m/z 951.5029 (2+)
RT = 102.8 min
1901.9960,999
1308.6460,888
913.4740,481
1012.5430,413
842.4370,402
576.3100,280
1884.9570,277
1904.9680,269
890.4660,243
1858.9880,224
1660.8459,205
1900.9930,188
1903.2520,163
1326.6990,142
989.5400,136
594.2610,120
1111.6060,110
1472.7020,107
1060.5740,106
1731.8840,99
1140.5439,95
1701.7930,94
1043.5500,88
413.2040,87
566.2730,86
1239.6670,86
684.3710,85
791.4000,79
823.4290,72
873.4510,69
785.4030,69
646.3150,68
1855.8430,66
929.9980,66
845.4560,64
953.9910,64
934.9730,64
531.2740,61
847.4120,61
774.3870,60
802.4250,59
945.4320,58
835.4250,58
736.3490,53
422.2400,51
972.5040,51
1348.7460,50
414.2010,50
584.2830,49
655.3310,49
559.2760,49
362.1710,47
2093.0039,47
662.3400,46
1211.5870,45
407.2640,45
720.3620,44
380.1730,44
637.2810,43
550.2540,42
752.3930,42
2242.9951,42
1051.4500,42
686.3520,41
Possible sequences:
* AVSFK[Carbamyl]SQVVAGTNYFIK	0.90
PTMs: carbamylation on K5 | Calculated monoisotopic mass: 1901.0047 Da | Cleavages seen: 9 of 16 | Measured neutral mass: 1900.991 Da
Peaks accounted for: y3 407.2640; b5 576.3100; b6-NH3 646.3150; y5 684.3710; b7 791.4000; y7 842.4370; b8-NH3 873.4510; b8 890.4660; y8 913.4740; b9-NH3 972.5040; b9 989.5400; y9 1012.5430; b10-NH3 1043.5500; b10 1060.5740; y10 1111.6060; y11 1239.6670; y12 1326.6990; y15 1731.8840; precursor 1901.9960

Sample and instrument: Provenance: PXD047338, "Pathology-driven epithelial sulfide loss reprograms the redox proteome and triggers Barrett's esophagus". Source species: Homo sapiens. Experimental condition: material: esophageal biopsy. The sample was digested using trypsin. The experiment used timsTOF Pro 2 as its mass spectrometer.